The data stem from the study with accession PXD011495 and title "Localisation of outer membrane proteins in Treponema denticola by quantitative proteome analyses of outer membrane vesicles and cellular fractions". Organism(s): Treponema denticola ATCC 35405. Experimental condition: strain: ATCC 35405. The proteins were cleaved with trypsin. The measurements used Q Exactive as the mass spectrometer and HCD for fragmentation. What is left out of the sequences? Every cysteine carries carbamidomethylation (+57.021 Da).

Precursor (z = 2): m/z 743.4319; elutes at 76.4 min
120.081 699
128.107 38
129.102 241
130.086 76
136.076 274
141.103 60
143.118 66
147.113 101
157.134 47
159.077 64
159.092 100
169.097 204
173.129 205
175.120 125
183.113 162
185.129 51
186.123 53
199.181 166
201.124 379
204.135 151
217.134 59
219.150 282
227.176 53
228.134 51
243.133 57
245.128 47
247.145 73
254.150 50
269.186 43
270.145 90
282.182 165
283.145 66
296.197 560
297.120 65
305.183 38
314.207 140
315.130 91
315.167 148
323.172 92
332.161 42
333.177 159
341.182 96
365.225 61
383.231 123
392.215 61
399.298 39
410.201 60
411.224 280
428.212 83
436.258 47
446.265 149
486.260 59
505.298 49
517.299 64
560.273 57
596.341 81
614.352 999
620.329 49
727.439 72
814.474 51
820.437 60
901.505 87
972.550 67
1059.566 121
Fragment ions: 147.113 -> y1, 204.135 -> y2, 333.177 -> y3, 446.265 -> y4, 517.299 -> y5, 614.352 -> y6, 727.439 -> y7, 814.474 -> y8, 901.505 -> y9, 972.550 -> y10, 1059.566 -> y11, 201.124 -> b2, 314.207 -> b3, 129.102 -> y1-H2O, 130.086 -> y1-NH3, 186.123 -> y2-H2O, 315.167 -> y3-H2O, 596.341 -> y6-H2O, 183.113 -> b2-H2O, 296.197 -> b3-H2O, 173.129 -> a2, 141.103 -> PA-CO internal, 157.134 -> AL-CO internal, 159.077 -> SA internal, 169.097 -> PA internal, 185.129 -> AL internal, 199.181 -> LI-CO internal, 227.176 -> LI internal, 243.133 -> LE internal, 282.182 -> IPA internal, 411.224 -> PALE internal
Top hit: ISLISASSIPALEGK 99%
Mods: none
Chemical formula: C66H116N16O22
Precursor error: +2.9 ppm
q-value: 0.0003
From protein: VWFA domain-containing protein (TDE_2296, Q73KC2)
Location: 505-519
Taxon: Treponema denticola
Precursor neutral mass: 1484.849 Da